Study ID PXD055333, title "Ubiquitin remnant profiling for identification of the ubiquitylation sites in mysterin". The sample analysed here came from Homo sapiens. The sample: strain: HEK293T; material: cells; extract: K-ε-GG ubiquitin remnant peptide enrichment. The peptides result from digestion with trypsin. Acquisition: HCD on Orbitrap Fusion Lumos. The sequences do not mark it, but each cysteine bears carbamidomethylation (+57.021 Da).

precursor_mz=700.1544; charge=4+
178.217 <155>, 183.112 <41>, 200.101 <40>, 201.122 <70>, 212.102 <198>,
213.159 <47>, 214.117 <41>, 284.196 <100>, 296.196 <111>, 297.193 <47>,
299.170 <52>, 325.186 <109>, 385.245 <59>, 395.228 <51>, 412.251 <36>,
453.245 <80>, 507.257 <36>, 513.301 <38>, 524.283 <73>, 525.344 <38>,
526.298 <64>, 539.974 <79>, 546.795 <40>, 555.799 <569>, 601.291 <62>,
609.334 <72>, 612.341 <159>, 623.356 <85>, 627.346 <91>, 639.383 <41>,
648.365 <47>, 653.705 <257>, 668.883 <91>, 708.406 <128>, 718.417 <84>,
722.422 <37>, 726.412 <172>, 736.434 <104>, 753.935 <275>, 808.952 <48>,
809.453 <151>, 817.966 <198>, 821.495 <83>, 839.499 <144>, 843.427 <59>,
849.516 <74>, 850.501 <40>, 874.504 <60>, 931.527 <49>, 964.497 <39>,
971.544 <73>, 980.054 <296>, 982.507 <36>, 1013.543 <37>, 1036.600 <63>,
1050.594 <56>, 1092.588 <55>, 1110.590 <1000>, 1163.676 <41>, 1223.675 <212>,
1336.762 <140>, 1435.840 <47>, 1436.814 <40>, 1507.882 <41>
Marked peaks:
513.301  y13(3+)
817.966  y14(2+) +P
874.504  y15(2+) +L
201.122  b2 +SL
821.495  b8
1050.594  b10 +TQ
1163.676  b11 +L
808.952  y14-H2O(2+)
809.453  y14-NH3(2+)
980.054  y17-H2O(2+)
183.112  b2-H2O
Ranking:
1. SLPQPKLGTQLPSWLLAPASRPQRR, probability 0.60
Precursor neutral mass: 2796.588 Da